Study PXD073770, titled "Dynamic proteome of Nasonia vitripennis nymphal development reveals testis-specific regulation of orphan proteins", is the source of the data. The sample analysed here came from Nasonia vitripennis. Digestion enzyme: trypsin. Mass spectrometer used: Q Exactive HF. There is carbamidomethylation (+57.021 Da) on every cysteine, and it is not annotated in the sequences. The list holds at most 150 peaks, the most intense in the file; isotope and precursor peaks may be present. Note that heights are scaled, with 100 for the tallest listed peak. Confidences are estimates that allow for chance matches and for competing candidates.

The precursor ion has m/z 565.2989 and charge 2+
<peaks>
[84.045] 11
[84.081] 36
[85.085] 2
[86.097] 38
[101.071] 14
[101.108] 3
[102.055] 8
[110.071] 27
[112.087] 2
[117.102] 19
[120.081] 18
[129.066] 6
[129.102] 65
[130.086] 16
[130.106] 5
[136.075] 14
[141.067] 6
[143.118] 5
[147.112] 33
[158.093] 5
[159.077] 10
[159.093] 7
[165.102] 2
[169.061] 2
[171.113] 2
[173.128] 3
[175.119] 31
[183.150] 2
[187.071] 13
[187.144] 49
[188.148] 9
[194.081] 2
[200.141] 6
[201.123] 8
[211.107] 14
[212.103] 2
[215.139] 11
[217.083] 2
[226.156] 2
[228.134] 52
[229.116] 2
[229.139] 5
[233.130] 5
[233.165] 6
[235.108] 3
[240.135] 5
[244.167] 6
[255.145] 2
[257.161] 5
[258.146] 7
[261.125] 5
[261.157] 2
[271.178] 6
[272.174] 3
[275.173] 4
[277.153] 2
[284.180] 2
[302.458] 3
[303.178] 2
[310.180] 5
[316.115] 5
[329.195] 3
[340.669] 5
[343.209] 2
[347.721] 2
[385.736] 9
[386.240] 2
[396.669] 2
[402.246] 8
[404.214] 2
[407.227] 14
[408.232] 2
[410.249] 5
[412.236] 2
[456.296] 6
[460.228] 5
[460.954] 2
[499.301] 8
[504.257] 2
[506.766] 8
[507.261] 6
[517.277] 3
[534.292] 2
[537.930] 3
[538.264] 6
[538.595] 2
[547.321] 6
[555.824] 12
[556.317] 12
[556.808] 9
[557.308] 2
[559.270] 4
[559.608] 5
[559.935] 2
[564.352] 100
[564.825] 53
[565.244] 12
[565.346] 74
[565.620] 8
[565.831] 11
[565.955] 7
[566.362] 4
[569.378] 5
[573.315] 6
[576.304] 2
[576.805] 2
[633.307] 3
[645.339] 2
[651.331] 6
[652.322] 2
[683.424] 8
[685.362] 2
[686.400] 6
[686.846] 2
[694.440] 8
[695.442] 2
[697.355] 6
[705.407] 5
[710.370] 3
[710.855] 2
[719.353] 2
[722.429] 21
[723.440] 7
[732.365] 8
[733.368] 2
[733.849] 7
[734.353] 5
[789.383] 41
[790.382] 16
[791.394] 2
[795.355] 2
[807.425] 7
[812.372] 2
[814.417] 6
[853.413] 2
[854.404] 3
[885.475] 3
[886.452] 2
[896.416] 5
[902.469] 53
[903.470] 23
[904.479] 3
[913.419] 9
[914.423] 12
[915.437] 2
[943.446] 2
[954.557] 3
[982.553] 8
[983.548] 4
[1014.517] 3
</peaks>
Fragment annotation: y1 = 175.119, y2 = 303.178, y3 = 402.246, y4 = 517.277, y5 = 645.339, y6 = 732.365, y7 = 789.383, y8 = 902.469, b2 = 228.134, y1-NH3 = 158.093, y9-H2O++ = 506.766, y9-NH3++ = 507.261, b2-NH3 = 211.107, a2 = 200.141, internal LGS-H2O = 240.135, internal LGS = 258.146, immonium Q-NH3 = 84.045, immonium L/I = 86.097, immonium Q = 101.071, immonium R-NH3 = 112.087, b2 M+1 = 229.139, y6 M+1 = 733.368, y7 M+1 = 790.382, y8 M+1 = 903.470, y8 M+2 = 904.479
Leading candidate: VQLGSQDVQR (90%)
Modifications: none; Chemical formula: C46H80N16O17; Error: -4.9 ppm; Matched intensity: 26%; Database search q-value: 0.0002; Neutral mass: 1128.583 Da; Residues the ladder does not order: V1-Q2